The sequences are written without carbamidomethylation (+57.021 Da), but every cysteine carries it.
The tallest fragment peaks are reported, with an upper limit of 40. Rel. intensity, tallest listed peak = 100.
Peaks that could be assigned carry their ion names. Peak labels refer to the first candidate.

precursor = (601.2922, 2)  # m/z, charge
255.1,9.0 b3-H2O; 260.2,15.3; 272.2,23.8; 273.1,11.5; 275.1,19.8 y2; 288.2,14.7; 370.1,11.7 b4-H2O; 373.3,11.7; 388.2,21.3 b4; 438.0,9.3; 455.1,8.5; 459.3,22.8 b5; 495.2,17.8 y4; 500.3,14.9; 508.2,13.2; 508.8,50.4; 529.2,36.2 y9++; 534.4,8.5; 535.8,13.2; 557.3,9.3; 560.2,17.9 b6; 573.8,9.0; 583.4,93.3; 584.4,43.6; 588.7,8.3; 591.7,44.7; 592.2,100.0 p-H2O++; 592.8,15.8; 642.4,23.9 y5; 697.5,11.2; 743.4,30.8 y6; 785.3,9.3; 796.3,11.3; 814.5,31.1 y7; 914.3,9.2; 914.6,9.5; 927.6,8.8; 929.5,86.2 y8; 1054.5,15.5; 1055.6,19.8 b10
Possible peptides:
1) SGKDATFGYQK (0.99)
Mods: none; Formula: C53H80N14O18; Bond coverage: 8 of 10; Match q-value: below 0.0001; Organism: Prymnesium parvum; Residues the ladder does not order: S1-G2, G8-Y9

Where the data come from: The sample was prepared from Prymnesium parvum. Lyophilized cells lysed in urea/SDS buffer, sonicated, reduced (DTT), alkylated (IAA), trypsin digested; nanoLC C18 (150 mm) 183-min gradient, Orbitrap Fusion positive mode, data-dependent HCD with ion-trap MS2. The proteins underwent trypsin digestion. The measurements used Orbitrap Fusion as the mass spectrometer and CID for fragmentation. Fragment m/z values are accurate only to about 0.5.